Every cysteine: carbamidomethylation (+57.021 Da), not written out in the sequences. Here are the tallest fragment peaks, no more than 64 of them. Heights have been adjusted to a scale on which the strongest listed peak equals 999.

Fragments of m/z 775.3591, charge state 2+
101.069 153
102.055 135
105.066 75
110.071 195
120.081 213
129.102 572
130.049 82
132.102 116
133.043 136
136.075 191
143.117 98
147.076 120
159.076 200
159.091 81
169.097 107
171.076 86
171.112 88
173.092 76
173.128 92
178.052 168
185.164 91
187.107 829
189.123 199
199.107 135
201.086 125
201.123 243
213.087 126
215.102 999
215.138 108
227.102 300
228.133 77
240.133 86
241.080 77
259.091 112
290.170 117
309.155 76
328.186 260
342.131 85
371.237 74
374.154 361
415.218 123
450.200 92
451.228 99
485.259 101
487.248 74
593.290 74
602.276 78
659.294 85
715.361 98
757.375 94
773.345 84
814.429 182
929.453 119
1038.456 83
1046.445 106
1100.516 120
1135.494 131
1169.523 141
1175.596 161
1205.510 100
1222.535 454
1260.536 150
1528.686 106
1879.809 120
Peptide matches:
1. DVISGDKVDGNCTGL - moderate
2. DVISGDKVDGNCTGI - very low
Fragment assignments for the first candidate: 132.102 = y1, 133.043 = immonium C(cam), 171.112 = y2-H2O, 187.107 = a2, 189.123 = y2, 215.102 = b2, 290.170 = y3, 328.186 = b3, 415.218 = b4, 450.200 = y4, 715.361 = b7, 814.429 = b8, 929.453 = b9, 1100.516 = b11, 1135.494 = y11, 1205.510 = y12-NH3, 1222.535 = y12

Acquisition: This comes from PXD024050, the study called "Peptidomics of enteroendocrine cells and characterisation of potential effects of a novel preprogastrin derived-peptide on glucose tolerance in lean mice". The sample was taken from Mus musculus. Measurement was carried out with no protease digestion. Recorded on Q Exactive.